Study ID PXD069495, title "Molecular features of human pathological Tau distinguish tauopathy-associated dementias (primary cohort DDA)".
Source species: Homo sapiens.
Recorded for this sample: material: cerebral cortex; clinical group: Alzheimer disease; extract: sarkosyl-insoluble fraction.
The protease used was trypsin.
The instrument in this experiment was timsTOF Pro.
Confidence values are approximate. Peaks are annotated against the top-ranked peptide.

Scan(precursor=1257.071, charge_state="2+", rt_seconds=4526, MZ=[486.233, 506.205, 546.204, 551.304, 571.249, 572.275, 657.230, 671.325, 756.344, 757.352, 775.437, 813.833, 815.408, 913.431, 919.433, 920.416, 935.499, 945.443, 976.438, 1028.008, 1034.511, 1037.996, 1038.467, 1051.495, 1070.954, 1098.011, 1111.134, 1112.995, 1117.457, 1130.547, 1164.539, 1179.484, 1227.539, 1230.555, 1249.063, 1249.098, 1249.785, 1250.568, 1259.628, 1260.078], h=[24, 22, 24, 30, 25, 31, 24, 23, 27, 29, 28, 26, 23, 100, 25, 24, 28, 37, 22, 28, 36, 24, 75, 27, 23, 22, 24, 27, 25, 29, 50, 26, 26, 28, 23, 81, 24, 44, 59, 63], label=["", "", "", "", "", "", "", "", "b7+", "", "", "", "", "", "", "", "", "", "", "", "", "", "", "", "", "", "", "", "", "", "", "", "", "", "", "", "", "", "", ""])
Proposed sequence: VSPEDVEYFNC[Propionamide]QQELASELNK
Est. probability: 0.60
Competing matches: KM[Oxidation]DPSTC[Propionamide]ASTGSVQWSRHFSGR isolated at M+1 (prob. 0.10)
More than one peptide fits the precursor and some of the fragments.